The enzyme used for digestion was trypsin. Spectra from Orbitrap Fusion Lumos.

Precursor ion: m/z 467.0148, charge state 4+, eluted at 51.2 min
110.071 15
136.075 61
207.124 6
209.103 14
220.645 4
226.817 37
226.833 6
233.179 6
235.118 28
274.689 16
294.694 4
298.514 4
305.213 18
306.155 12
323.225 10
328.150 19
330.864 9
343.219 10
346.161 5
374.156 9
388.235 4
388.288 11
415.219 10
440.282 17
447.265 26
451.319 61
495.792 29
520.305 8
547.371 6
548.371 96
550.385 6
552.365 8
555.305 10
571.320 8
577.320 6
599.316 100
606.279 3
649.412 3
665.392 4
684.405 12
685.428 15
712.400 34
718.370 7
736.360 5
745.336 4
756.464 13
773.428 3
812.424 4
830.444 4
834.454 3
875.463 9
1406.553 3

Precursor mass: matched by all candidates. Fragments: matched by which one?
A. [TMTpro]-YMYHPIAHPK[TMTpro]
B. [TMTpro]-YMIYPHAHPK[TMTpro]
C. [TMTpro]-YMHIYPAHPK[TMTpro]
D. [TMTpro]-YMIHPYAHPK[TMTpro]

B - [TMTpro]-YMIYPHAHPK[TMTpro]. Series b and y, matched ions: 7 for A, 14 for B, 7 for C and 9 for D.

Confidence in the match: 0.99
Labelled peaks:
ion	m/z
H immonium	110.071
Y immonium	136.075
internal PH-CO	207.124
internal HA	209.103
internal PH	235.118
y2(2+)	274.689
y5(3+)	298.514
whole tag	305.213
internal PHA	306.155
y6(3+)	330.864
y3(2+)	343.219
internal HAH	346.161
a1	440.282
y5(2+)	447.265
y1	451.319
y6(2+)	495.792
y2	548.371
a2	571.320
y7(2+)	577.320
b2	599.316
a3	684.405
y3	685.428
b3	712.400
y4	756.464
b4	875.463